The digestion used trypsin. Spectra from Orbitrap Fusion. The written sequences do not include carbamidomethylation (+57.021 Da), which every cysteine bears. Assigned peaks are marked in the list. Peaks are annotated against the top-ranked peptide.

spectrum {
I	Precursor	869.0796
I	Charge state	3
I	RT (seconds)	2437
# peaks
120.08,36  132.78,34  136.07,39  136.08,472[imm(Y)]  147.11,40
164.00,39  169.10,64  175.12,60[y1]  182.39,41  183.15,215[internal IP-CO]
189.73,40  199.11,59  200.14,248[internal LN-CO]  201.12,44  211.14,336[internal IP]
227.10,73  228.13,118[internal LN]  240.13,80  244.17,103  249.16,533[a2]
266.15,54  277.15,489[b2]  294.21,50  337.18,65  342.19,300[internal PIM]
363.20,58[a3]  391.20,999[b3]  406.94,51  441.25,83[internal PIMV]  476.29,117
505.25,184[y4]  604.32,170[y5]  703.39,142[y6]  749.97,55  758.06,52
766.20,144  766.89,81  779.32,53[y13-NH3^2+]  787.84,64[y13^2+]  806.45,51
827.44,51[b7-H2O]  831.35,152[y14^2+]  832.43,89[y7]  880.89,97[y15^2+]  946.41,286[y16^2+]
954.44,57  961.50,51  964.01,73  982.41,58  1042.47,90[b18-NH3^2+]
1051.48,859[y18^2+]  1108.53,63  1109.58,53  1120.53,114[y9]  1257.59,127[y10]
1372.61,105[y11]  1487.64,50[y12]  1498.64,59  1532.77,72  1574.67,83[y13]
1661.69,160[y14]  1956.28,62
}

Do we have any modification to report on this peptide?
No modification to report.

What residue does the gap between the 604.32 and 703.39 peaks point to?
Difference 99.07, in line with valine (V) (residue mass 99.07).

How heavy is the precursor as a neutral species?
2604.217 Da, which is the difference m/z − 1.00728 multiplied by 3.

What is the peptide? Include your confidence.
YLNIPIMVSSDDHCQEVVGLCR, very strong

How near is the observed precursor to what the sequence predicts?
Referenced to the computed m/z of 869.0784, the error is +1.3 ppm.

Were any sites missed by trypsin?
It has none.

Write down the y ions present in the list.
y1, y4, y5, y6, y7, y9, y10, y11, y12, y13, y14, y15, y16 and y18.